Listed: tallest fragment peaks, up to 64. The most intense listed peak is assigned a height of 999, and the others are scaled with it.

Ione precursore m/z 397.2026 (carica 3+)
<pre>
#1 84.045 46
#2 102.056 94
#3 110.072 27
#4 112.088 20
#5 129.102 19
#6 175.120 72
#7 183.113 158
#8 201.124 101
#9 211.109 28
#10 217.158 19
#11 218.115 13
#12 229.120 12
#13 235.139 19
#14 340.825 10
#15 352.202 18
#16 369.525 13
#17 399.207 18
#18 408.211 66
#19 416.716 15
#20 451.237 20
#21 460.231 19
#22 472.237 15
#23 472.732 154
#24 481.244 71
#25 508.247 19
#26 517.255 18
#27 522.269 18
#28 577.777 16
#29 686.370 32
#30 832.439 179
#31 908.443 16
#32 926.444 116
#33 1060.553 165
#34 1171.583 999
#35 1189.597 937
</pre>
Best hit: EVEERSRER
Certainty: near certain
Modified residues: none; Calculated monoisotopic mass: 1188.5847 Da; Bonds covered: 5 of 8; Protein: Eukaryotic translation initiation factor 4 gamma 1 (EIF4G1, Q04637); Organism: Homo sapiens; Measured neutral mass: 1188.586 Da; Order not fixed by the main ion series: R5-E8
What each peak is: 1189.597 -> parent, 832.439 -> y6, 1060.553 -> y8, 472.732 -> y7-NH3++, 201.124 -> a2, 102.056 -> a1, 175.120 -> y1, 481.244 -> y7++, 408.211 -> y6-NH3++, 84.045 -> imm E-H2O, 686.370 -> y5-NH3, 211.109 -> b2-H2O, 112.088 -> imm R-NH3, 508.247 -> b8++, 352.202 -> y5++, 522.269 -> y8-NH3++, 472.237 -> y7-H2O++, 229.120 -> b2

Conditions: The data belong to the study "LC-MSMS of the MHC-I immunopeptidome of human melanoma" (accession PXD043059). Taxonomy: Homo sapiens. Sample details: extract: MHC class I immunoprecipitated peptides. No protease was added before measurement. Instrument used: orbitrap.